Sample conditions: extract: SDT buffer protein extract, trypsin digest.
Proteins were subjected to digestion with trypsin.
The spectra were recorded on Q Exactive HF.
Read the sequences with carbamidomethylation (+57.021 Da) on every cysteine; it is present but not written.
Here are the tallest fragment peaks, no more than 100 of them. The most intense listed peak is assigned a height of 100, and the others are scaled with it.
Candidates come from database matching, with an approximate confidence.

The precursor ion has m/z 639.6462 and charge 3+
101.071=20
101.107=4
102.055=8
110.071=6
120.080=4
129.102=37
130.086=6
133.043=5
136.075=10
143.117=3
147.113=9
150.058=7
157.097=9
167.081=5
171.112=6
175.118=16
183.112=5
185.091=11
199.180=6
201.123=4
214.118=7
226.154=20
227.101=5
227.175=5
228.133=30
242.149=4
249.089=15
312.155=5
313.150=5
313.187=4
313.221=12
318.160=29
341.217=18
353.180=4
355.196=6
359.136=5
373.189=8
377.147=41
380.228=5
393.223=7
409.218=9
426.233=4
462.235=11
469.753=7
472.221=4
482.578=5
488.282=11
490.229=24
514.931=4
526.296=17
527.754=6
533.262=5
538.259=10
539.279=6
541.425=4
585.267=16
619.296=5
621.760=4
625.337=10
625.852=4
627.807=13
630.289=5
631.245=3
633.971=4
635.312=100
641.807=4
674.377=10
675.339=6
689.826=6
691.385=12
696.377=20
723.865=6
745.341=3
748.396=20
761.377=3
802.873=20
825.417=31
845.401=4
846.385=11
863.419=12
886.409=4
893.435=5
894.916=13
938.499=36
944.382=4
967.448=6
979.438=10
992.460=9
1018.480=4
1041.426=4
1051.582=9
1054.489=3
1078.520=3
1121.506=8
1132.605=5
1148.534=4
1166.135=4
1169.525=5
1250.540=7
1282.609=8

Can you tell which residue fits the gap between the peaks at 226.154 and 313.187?
The spacing comes out at 87.033. That corresponds to serine (S), residue mass 87.032.

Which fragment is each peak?
- 175.118: y1
- 409.218: y3
- 538.259: y4
- 635.312: y5
- 318.160: y5^2
- 748.396: y6
- 863.419: y7
- 992.460: y8
- 1121.506: y9
- 1250.540: y10
- 689.826: y11^2
- 802.873: y13^2
- 846.385: y14^2
- 894.916: y15^2
- 226.154: b2
- 313.187: b3
- 157.097: b3^2
- 539.279: b5
- 527.754: b9^2
- 1169.525: b10
- 585.267: b10^2
- 1282.609: b11
- 641.807: b11^2
- 745.341: y12-18^2
- 886.409: y15-17^2
- 101.107: a1
- 633.971: precursor-17^3
- 355.196: internal PEK
- 102.055: imm. E
- 136.075: imm. Y

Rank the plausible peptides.
KPSPEKEEEDLPEYAR
Chance of being right: 0.99

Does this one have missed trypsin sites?
The enzyme failed to cut after K6, giving a count of 1.

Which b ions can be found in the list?
b2, b3, b5, b9, b10 and b11.

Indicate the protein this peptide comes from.
Nucleobindin-2-like (LOC116300255, A0A6P8IEY0, Actinia tenebrosa), residues 29 to 44.